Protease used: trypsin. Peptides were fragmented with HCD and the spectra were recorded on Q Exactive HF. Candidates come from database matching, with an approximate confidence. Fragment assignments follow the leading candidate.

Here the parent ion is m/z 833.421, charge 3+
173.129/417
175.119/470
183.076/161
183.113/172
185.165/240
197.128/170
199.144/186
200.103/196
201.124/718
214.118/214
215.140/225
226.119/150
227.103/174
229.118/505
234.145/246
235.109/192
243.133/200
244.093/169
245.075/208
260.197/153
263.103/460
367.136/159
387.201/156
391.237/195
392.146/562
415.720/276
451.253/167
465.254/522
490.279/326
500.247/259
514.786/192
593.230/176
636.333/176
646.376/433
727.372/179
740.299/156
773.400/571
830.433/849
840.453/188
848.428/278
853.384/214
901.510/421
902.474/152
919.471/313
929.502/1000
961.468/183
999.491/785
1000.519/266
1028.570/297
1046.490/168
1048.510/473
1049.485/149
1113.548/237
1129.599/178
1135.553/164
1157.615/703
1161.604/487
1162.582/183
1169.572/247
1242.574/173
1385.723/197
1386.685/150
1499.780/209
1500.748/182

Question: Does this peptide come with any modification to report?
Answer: Nope.

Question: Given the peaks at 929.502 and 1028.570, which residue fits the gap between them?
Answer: A gap of 99.068 fits valine (V), residue mass 99.068.

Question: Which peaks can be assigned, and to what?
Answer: y2 260.20, y5 636.33, y8 999.49, y8²⁺ 500.25, y9 1113.55, y10 1242.57, b4 490.28, b6 773.40, b6²⁺ 387.20, b7 830.43, b7²⁺ 415.72, b8 929.50, b8²⁺ 465.25, b9 1028.57, b9²⁺ 514.79, b10 1157.62, b12 1385.72, b13 1499.78, b18²⁺ 1046.49, a8 901.51, int HND 367.14, int PEHND 593.23, int PEHNDF 740.30

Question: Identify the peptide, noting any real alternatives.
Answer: GRLYPWGVVEVENPEHNDFLK
Match confidence: 99%
Further peaks fit a co-eluting peptide: FDEILEASDGIMVAR (2+), giving y1 175.12, b2 263.10, b3 392.15, y6 646.38, y8 848.43, y9 919.47, y10 1048.51